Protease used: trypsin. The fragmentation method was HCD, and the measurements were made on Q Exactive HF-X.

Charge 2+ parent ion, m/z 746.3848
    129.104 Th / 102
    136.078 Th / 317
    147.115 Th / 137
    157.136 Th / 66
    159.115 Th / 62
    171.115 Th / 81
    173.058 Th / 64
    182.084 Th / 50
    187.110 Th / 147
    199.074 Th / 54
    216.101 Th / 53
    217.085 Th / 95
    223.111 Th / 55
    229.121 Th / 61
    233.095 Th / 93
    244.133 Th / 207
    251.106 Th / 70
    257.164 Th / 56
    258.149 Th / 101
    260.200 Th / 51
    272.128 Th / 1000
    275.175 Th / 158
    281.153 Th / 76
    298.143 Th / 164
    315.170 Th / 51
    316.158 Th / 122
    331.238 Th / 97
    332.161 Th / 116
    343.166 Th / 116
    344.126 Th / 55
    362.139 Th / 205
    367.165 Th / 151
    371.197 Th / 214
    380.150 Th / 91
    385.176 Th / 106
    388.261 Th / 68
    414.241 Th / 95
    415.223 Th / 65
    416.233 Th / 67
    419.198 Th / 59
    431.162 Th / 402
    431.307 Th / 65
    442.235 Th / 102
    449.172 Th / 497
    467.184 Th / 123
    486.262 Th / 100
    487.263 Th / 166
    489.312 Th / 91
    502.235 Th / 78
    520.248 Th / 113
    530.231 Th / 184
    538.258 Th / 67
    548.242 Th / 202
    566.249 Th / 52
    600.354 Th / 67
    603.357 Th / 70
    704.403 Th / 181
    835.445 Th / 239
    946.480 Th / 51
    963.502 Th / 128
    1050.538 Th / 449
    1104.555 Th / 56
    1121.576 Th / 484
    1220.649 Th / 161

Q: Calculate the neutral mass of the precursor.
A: 1490.755 Da, where the mass equals 2 times (m/z − 1.00728).

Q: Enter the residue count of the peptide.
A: Residue count: 14.

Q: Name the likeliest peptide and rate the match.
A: DGVVASQMTNTIQK [confident]

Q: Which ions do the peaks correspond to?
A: y_1-H2O 129.10; y_1 147.12; internal VA 171.12; b_2 173.06; internal SQ 216.10; a_3 244.13; y_2-H2O 257.16; y_2-NH3 258.15; b_3 272.13; y_2 275.18; b_4 371.20; y_3 388.26; a_5 414.24; b_5 442.24; y_4 489.31; y_5 603.36; y_6 704.40; y_7 835.45; y_8-NH3 946.48; y_8 963.50; y_9 1050.54; y_10-NH3 1104.56; y_10 1121.58; y_11 1220.65

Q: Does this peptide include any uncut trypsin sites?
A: None present.

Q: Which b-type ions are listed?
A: b2, b3, b4 and b5.